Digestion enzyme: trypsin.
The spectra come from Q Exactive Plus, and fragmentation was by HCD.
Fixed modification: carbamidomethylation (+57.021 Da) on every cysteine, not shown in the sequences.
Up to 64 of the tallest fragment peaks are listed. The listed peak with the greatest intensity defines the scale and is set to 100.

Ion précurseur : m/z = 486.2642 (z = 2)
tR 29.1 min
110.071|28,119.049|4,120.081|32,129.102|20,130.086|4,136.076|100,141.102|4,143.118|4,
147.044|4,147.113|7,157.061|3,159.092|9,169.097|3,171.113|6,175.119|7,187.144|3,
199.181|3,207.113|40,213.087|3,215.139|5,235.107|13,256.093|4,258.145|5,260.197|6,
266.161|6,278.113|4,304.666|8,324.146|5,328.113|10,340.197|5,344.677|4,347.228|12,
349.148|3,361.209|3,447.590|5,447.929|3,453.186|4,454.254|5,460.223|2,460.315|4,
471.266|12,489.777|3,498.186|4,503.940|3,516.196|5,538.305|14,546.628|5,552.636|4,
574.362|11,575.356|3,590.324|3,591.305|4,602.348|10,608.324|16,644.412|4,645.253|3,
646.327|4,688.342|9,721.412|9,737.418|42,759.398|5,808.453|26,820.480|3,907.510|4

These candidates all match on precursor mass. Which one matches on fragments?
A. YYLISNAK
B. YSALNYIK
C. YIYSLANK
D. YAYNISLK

D (YAYNISLK). The b and y ion matches total 2 for A, 5 for B, 2 for C and 8 for D.

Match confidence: 99%
Identified fragments: 136.076 -> immonium Y, 737.418 -> y6, 207.113 -> a2, 808.453 -> y7, 129.102 -> y1-H2O, 235.107 -> b2, 347.228 -> y3, 574.362 -> y5, 147.113 -> y1, 260.197 -> y2, 130.086 -> y1-NH3, 278.113 -> internal YN, 460.315 -> y4, 349.148 -> internal AYN